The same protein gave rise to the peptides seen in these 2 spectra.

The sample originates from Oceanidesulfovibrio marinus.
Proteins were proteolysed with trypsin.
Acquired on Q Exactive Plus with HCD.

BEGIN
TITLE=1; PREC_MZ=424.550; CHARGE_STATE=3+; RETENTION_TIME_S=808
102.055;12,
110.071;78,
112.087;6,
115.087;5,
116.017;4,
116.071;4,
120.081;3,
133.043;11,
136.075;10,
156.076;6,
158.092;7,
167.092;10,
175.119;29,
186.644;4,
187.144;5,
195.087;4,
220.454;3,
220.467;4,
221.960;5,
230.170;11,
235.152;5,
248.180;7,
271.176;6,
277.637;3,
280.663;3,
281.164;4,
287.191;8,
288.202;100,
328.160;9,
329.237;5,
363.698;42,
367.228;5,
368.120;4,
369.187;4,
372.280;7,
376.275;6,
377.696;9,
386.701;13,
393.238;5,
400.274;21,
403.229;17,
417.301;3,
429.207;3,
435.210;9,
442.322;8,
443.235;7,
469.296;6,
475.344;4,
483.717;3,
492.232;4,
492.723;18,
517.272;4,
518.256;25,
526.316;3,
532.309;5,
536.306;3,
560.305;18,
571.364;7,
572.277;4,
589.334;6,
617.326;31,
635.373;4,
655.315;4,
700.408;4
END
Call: [TMT6plex]-GIC[Carbamidomethyl]GHN[Deamidated]DLR (firm)
What each peak is:
175.119,y1 +R
288.202,y2 +L
403.229,y3 +D
518.256,y4 +N[Deamidated]
655.315,y5 +H
328.160,y5++
287.191,b1 +[TMT6plex]-G
400.274,b2 +I
560.305,b3 +C[Carbamidomethyl]
617.326,b4 +G
377.696,b5++ +H
435.210,b6++ +N[Deamidated]
492.723,b7++ +D
158.092,y1-NH3
271.176,y2-NH3
483.717,b7-H2O++
372.280,a2
532.309,a3
589.334,a4
167.092,internal GH-CO
195.087,internal GH
368.120,internal HN[Deamidated]D
110.071,immonium H
112.087,immonium R-NH3
133.043,immonium C(cam)
230.170,tag ion

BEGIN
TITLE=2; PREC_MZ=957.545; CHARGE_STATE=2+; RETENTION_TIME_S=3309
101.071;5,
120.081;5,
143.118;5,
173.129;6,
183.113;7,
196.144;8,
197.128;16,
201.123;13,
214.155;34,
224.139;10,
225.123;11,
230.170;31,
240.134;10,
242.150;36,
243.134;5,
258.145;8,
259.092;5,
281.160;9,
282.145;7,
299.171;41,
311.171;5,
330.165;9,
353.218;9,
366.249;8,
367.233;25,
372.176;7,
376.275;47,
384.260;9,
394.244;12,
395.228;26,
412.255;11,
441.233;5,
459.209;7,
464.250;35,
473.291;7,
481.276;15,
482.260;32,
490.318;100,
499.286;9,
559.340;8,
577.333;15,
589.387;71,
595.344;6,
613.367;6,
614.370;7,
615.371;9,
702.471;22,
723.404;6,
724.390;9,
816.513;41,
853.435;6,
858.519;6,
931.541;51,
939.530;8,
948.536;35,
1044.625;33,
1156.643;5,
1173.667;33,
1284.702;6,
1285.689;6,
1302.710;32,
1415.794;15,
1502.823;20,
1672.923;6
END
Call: QLGLSLEELDNLVNK[TMT6plex] (firm)
What each peak is:
376.275,y1 +K[TMT6plex]
490.318,y2 +N
589.387,y3 +V
702.471,y4 +L
816.513,y5 +N
931.541,y6 +D
1044.625,y7 +L
1173.667,y8 +E
1302.710,y9 +E
1415.794,y10 +L
1502.823,y11 +S
1672.923,y13 +GL
242.150,b2 +QL
299.171,b3 +G
412.255,b4 +L
499.286,b5 +S
473.291,y2-NH3
1156.643,y8-NH3
1284.702,y9-H2O
1285.689,y9-NH3
224.139,b2-H2O
225.123,b2-NH3
281.160,b3-H2O
282.145,b3-NH3
394.244,b4-H2O
395.228,b4-NH3
481.276,b5-H2O
482.260,b5-NH3
595.344,b6-NH3
723.404,b7-H2O
724.390,b7-NH3
853.435,b8-NH3
101.071,a1
214.155,a2
384.260,a4
948.536,precursor-H2O++
173.129,internal LS-CO
183.113,internal LS-H2O
201.123,internal LS
240.134,internal GLS-H2O
243.134,internal LE
258.145,internal GLS
259.092,internal EE
330.165,internal SLE
372.176,internal LEE
459.209,internal SLEE
230.170,tag ion

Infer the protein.
Acetate kinase (ackA, A0A6P1ZHA9).

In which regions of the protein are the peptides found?
QLGLSLEELDNLVNK (263-277), GICGHNDLR (283-291).

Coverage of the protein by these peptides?
A total of 24 of 404 residues (6%).